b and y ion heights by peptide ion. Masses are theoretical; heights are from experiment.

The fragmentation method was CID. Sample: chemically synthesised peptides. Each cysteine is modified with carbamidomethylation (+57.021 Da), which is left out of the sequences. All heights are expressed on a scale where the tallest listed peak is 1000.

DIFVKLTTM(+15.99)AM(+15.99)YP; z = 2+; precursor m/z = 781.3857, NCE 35
(229.118, 25) b2
(279.134, 102) y2
(358.721, 13) b6++
(376.187, 41) b3
(426.169, 28) y3
(475.255, 47) b4
(497.206, 78) y4
(533.286, 25) b9++
(544.262, 13) y9++
(568.805, 60) b10++
(603.350, 55) b5
(642.322, 434) b11++
(644.242, 86) y5
(716.434, 280) b6
(723.854, 1000) b12++
(723.872, 1000) y12++
(745.290, 127) y6
(817.482, 96) b7
(846.337, 23) y7
(918.529, 34) b8
(959.421, 45) y8
(1065.565, 253) b9
(1087.516, 30) y9
(1136.602, 62) b10
(1186.585, 26) y10
(1283.637, 316) b11
(1333.653, 10) y11
(1446.701, 87) b12
(1446.737, 87) y12

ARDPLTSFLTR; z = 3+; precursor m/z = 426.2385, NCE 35
(172.090, 12) b3++
(175.119, 99) y1
(195.129, 18) y3++
(220.616, 16) b4++
(228.146, 41) b2
(268.663, 160) y4++
(276.167, 375) y2
(277.158, 229) b5++
(312.179, 550) y5++
(327.682, 574) b6++
(343.172, 538) b3
(362.703, 1000) y6++
(371.198, 366) b7++
(389.251, 981) y3
(419.245, 32) y7++
(440.225, 85) b4
(444.732, 747) b8++
(467.771, 47) y8++
(501.274, 684) b9++
(525.285, 178) y9++
(536.319, 536) y4
(551.798, 245) b10++
(553.309, 592) b5
(603.336, 21) y10++
(623.351, 397) y5
(654.357, 271) b6
(724.399, 245) y6
(741.389, 77) b7
(837.483, 6) y7
(888.457, 25) b8
(1001.541, 2) b9

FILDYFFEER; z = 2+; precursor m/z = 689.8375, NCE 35
(261.160, 264) b2
(304.162, 56) y2
(364.174, 1) y5++
(374.244, 76) b3
(433.204, 102) y3
(445.706, 6) y6++
(489.271, 134) b4
(503.219, 1) y7++
(559.761, 108) y8++
(580.273, 254) y4
(616.303, 24) y9++
(652.334, 155) b5
(727.341, 407) y5
(799.403, 108) b6
(890.404, 304) y6
(946.471, 53) b7
(1005.431, 467) y7
(1075.514, 37) b8
(1118.515, 1000) y8
(1204.556, 21) b9
(1231.599, 9) y9

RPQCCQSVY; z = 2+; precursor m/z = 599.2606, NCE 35
(182.081, 22) y1
(254.161, 20) b2
(271.629, 1) b4++
(281.150, 23) y2
(351.644, 1) b5++
(368.182, 8) y3
(382.220, 11) b3
(415.673, 10) b6++
(459.189, 75) b7++
(496.240, 7) y4
(508.724, 1000) b8++
(542.250, 13) b4
(656.271, 5) y5
(702.281, 13) b5
(816.302, 7) y6
(830.340, 54) b6
(917.372, 73) b7
(944.360, 15) y7
(1016.440, 103) b8
(1041.413, 1) y8

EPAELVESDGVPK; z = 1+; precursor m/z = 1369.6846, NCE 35
(400.255, 33) y4
(515.282, 46) y5
(540.266, 14) b5
(602.314, 104) y6
(639.335, 246) b6
(731.357, 91) y7
(768.377, 80) b7
(830.425, 42) y8
(855.409, 29) b8
(943.509, 143) y9
(970.436, 290) b9
(1027.458, 265) b10
(1072.552, 93) y10
(1126.526, 1000) b11
(1143.589, 353) y11
(1240.642, 536) y12

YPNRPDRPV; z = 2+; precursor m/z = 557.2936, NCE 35
(215.139, 141) y2
(261.123, 23) b2
(292.164, 9) y5++
(370.214, 73) y6++
(371.240, 860) y3
(372.177, 117) b6++
(427.236, 131) y7++
(450.228, 902) b7++
(475.762, 122) y8++
(486.267, 111) y4
(498.754, 291) b8++
(531.267, 274) b4
(583.320, 310) y5
(628.320, 4) b5
(739.421, 15) y6
(743.347, 1000) b6
(853.464, 5) y7
(899.448, 58) b7

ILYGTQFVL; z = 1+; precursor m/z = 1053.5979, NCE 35
(378.239, 1) y3
(390.239, 3) b3
(447.260, 3) b4
(506.297, 21) y4
(548.308, 16) b5
(607.345, 9) y5
(664.366, 18) y6
(676.366, 133) b6
(823.435, 316) b7
(827.430, 243) y7
(922.503, 1000) b8
(940.514, 31) y8